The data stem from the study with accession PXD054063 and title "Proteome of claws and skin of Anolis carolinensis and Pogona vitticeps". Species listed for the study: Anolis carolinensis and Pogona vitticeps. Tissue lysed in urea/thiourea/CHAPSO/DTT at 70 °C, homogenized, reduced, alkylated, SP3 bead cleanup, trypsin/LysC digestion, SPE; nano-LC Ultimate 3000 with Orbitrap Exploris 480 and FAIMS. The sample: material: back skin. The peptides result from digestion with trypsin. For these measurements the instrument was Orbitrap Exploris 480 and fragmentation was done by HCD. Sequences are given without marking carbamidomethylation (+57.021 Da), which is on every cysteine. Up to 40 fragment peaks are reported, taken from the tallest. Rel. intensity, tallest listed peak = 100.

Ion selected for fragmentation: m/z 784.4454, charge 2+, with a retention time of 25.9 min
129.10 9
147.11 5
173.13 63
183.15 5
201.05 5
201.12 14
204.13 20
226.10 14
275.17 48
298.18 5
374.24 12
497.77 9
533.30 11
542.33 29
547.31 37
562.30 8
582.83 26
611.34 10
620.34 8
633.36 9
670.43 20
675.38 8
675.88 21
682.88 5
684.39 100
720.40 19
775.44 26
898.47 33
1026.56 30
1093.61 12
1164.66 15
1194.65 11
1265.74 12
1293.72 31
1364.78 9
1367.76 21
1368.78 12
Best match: SIPISREDKPAVAGK (confidence 99%)
Mods: none | Mass error: +2.1 ppm | Share of listed intensity explained: 71% | Bonds covered: 9 of 14 | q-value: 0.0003 | Observed mass: 1566.876 Da | Residues whose order the peaks leave open: S1-I2, I4-D8
Matched peaks:
129.10 9 y1-H2O
147.11 5 y1
173.13 63 a2
183.15 5 ?
201.05 5 ?
201.12 14 b2
204.13 20 y2
226.10 14 ?
275.17 48 y3
298.18 5 b3
374.24 12 y4
497.77 9 ?
533.30 11 ?
542.33 29 y6
547.31 37 ?
562.30 8 b10^2
582.83 26 ?
611.34 10 ?
620.34 8 ?
633.36 9 ?
670.43 20 y7
675.38 8 y13-H2O^2
675.88 21 y13-NH3^2
682.88 5 b13^2
684.39 100 y13^2
720.40 19 ?
775.44 26 precursor-H2O^2
898.47 33 b8
1026.56 30 b9
1093.61 12 ?
1164.66 15 ?
1194.65 11 b11
1265.74 12 ?
1293.72 31 b12
1364.78 9 ?
1367.76 21 y13
1368.78 12 ?